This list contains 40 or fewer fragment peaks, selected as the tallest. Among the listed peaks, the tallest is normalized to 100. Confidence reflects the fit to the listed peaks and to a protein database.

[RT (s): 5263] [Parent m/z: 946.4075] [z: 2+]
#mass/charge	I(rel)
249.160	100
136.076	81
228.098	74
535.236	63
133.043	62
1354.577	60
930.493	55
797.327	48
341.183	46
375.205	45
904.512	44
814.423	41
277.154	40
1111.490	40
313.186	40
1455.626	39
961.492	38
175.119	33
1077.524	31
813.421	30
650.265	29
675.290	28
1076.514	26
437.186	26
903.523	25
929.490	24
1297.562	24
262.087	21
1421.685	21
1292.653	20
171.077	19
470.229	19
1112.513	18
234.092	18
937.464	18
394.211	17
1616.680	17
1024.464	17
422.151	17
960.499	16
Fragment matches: {"immonium C(cam)": 133.043, "immonium Y": 136.076, "internal C[Carbamidomethyl]T-CO": 234.092, "a2": 249.160, "internal C[Carbamidomethyl]T": 262.087, "b2": 277.154, "y3": 375.205, "b3": 437.186, "y4": 535.236, "y5": 650.265, "y6": 797.327, "y8": 1024.464, "y9": 1111.490, "y11": 1297.562, "y12": 1354.577, "y13": 1455.626}
Potential peptides: {"LYC[Carbamidomethyl]TGGESNIFDC[Carbamidomethyl]PMK": "99%"}
Modifications: carbamidomethylation on C3 and carbamidomethylation on C13 | Elemental formula: C80H122N20O27S3 | Calculated mass: 1890.7950 Da | Intensity explained: 50% | Cleavages seen: 10 of 15 | Protein's organism: Nematostella vectensis | Measured neutral mass: 1890.800 Da | Order not shown by the fragments: L1-Y2, G6-E7, N9-I10, P14-K16

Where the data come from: The sample comes from Nematostella vectensis. Digestion of the proteins employed trypsin. Recorded with HCD fragmentation (instrument: Q Exactive).